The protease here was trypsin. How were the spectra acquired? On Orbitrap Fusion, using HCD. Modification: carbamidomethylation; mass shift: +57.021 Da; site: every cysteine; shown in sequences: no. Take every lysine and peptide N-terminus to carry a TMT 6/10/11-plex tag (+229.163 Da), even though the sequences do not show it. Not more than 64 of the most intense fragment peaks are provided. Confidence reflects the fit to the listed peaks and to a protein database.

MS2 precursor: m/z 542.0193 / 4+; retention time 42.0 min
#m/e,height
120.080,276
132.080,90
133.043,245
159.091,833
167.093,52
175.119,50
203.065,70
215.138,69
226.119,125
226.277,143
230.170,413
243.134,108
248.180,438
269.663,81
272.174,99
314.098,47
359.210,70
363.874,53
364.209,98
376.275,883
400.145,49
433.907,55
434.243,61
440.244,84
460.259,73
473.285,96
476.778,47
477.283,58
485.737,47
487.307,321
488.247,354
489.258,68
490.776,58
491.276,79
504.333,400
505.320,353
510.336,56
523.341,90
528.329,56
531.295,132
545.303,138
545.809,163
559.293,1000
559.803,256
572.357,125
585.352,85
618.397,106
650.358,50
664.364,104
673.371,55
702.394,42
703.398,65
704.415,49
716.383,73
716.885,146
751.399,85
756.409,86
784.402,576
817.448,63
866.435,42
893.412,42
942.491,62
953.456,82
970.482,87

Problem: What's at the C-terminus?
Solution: Lysine [K].

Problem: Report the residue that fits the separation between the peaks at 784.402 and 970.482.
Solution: Gap 186.080: tryptophan (W), residue mass 186.079.

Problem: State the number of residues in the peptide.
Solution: 14 residues long.

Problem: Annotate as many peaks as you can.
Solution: 133.04 (immonium C(cam)), 159.09 (immonium W), 203.07 (internal-SD), 215.14 (internal-LE-CO), 226.12 (internal-PQ), 230.17 (cleaved tag), 243.13 (internal-LE), 359.21 (b1), 376.28 (y1), 460.26 (a2), 487.31 (y2-NH3), 504.33 (y2), 531.30 (a3), 559.29 (b3), 664.36 (y3), 751.40 (y4), 756.41 (a5), 784.40 (b5), 942.49 (a6), 953.46 (y6), 970.48 (b6)

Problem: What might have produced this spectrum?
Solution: EEAPQWLESDSCQK, 0.99

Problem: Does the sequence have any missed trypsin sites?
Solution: No, none.

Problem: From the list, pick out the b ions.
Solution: b1, b3, b5 and b6.